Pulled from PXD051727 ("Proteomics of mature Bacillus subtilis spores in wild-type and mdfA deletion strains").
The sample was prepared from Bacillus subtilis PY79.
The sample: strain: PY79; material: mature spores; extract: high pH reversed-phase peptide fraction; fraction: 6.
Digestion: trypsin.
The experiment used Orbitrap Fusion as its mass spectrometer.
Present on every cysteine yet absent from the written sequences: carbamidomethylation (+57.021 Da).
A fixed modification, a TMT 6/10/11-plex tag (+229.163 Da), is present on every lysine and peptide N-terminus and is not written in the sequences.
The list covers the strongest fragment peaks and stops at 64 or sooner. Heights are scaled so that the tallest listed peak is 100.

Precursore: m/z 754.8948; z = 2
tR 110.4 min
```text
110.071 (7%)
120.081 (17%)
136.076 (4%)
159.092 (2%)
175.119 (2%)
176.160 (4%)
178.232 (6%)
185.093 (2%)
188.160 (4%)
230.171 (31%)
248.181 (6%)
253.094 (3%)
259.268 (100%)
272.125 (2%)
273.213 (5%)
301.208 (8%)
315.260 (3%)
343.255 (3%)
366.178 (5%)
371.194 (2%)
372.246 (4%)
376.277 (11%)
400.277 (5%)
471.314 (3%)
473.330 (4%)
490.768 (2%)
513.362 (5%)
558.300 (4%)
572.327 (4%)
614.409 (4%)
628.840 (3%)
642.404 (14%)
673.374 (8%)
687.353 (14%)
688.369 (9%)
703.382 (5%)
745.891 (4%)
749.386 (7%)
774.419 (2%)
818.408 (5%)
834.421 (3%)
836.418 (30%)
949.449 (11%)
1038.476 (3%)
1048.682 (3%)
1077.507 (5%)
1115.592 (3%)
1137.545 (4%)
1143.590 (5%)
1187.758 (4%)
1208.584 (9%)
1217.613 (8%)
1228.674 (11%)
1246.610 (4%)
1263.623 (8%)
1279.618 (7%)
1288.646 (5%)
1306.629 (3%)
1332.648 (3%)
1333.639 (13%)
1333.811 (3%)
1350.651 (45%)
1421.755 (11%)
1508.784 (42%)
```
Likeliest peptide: unidentified